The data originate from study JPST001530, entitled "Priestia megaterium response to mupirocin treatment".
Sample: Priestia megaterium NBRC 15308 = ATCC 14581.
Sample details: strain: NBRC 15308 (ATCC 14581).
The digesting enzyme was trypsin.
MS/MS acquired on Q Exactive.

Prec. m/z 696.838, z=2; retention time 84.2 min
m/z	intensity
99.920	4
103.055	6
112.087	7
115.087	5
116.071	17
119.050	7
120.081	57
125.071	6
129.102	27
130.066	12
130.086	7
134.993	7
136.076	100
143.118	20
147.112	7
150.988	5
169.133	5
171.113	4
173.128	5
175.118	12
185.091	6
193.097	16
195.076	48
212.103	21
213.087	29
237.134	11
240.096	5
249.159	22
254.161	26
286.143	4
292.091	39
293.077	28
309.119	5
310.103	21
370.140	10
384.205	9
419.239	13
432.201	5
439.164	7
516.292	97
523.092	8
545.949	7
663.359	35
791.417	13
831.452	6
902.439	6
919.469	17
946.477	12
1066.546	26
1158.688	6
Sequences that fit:
- NPDFQQFPRFP: 0.99
Elemental formula: C66H89N17O17 | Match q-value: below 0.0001 | Taxon: Priestia megaterium | Stretches of unproven order: N1-P2, R9-F10
Fragment ions:
99.920	4	unknown
103.055	6	unknown
112.087	7	Imm-R-NH3
115.087	5	unknown
116.071	17	y1
119.050	7	unknown
120.081	57	Imm-F
125.071	6	unknown
129.102	27	unknown
130.066	12	unknown
130.086	7	unknown
134.993	7	unknown
136.076	100	unknown
143.118	20	unknown
147.112	7	unknown
150.988	5	unknown
169.133	5	unknown
171.113	4	unknown
173.128	5	unknown
175.118	12	unknown
185.091	6	internal PD-CO
193.097	16	unknown
195.076	48	b2-NH3
212.103	21	b2
213.087	29	internal PD
237.134	11	unknown
240.096	5	unknown
249.159	22	unknown
254.161	26	internal PR
286.143	4	unknown
292.091	39	unknown
293.077	28	unknown
309.119	5	b3-H2O
310.103	21	b3-NH3
370.140	10	unknown
384.205	9	unknown
419.239	13	y3
432.201	5	unknown
439.164	7	unknown
516.292	97	y4
523.092	8	unknown
545.949	7	unknown
663.359	35	y5
791.417	13	y6
831.452	6	unknown
902.439	6	y7-NH3
919.469	17	y7
946.477	12	unknown
1066.546	26	y8
1158.688	6	unknown